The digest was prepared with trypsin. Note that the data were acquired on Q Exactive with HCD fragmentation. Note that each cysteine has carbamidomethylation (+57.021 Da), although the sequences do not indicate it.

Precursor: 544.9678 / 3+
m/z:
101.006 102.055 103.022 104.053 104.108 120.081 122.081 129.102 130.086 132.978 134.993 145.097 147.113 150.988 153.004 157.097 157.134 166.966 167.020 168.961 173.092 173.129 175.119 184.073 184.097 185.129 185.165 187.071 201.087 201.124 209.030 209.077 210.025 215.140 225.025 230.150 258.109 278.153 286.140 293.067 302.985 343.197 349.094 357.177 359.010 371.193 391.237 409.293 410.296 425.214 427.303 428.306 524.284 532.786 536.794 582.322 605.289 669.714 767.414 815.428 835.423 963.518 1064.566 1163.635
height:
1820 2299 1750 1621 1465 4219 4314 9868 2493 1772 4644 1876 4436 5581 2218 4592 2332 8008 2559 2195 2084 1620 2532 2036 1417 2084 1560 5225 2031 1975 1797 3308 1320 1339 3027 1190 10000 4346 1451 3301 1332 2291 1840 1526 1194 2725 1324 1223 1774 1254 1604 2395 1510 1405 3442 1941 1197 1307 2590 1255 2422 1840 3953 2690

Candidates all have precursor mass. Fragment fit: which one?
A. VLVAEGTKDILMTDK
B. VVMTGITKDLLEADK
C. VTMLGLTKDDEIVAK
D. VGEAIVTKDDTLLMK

Final answer: D, VGEAIVTKDDTLLMK. How many b and y ions match? 6 for A, 2 for B, 3 for C and 13 for D.

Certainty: 99%
Peak labels:
* 102.06 = E immonium
* 104.05 = M immonium
* 129.10 = a2
* 130.09 = y1-NH3
* 147.11 = y1
* 157.10 = b2
* 258.11 = int. GEA
* 278.15 = y2
* 286.14 = b3
* 357.18 = b4
* 371.19 = int. GEAI
* 391.24 = y3
* 532.79 = y9²⁺
* 582.32 = y10²⁺
* 767.41 = y14²⁺
* 835.42 = y7
* 963.52 = y8
* 1064.57 = y9
* 1163.64 = y10